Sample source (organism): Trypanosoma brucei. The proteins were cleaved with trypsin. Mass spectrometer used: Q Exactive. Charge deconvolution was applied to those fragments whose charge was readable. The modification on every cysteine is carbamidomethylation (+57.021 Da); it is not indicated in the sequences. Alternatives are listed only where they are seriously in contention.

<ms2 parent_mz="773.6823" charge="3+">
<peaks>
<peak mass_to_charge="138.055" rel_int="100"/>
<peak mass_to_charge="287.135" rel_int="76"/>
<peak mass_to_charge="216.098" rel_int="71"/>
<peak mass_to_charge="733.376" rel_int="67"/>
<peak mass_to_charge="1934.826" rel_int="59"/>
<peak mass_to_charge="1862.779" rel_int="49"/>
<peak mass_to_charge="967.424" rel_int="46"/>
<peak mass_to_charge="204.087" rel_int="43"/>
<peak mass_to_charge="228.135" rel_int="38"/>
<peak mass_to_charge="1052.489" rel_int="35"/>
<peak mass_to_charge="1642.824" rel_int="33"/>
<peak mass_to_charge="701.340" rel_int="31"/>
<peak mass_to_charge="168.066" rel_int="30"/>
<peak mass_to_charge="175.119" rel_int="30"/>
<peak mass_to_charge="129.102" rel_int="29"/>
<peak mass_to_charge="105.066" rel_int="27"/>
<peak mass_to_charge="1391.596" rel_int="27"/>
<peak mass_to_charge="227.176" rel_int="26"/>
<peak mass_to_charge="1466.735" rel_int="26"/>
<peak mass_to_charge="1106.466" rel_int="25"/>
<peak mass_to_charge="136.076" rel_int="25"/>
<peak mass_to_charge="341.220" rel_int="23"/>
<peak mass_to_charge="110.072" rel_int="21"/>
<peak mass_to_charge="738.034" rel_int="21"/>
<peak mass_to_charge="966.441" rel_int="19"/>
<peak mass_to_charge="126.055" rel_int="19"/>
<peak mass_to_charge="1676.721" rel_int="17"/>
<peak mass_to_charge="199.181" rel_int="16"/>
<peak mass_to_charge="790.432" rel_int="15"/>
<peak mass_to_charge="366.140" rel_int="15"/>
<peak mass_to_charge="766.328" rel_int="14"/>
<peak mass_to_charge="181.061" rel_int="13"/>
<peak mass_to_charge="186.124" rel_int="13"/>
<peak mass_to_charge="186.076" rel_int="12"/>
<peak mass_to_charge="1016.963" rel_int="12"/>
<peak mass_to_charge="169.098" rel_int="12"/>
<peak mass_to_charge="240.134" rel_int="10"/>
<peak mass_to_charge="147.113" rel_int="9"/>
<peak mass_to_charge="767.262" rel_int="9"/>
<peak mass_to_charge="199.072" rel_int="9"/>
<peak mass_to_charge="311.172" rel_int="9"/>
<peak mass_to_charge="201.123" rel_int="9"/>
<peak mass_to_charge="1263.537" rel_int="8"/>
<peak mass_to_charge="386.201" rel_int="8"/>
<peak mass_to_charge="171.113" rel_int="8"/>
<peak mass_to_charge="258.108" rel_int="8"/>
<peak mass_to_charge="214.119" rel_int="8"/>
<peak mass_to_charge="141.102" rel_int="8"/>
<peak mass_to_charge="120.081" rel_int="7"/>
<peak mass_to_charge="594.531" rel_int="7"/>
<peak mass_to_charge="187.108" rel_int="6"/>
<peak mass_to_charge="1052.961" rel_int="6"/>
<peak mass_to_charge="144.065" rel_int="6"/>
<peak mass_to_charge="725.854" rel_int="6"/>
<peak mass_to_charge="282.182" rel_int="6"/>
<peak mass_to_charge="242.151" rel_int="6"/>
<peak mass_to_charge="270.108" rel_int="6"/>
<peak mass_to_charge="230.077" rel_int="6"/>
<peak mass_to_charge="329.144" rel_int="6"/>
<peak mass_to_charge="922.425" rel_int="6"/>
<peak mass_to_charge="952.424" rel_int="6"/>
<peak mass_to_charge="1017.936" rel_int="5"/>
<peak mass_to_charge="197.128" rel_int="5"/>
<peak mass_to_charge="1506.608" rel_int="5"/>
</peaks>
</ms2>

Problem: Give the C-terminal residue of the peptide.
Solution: R (arginine).

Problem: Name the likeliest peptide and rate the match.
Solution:
#1 SQAVAADAVDGACHSISNESSSR (very strong)

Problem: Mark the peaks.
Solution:
110.07,Imm-H
175.12,y1
199.07,b2-NH3
216.10,b2
242.15,internal-AVA
258.11,internal-AAD
270.11,b3-NH3
287.14,b3
329.14,internal-AADA
386.20,b4
766.33,y7
966.44,y9
967.42,y19^2+
1016.96,y20^2+
1052.49,y21^2+
1263.54,y11
1391.60,y13
1506.61,y14
1676.72,y16
1862.78,y18

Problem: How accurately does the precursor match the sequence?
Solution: The calculated m/z is 773.6804, so the error is +2.5 ppm.

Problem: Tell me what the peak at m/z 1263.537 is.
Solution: Peak at m/z 1263.537, assigned y11: the last 11 residues (CHSISNESSSR), charge 1+.

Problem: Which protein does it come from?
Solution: Uncharacterized protein (Tb11.01.7450, Q381K6), residues 529 to 551.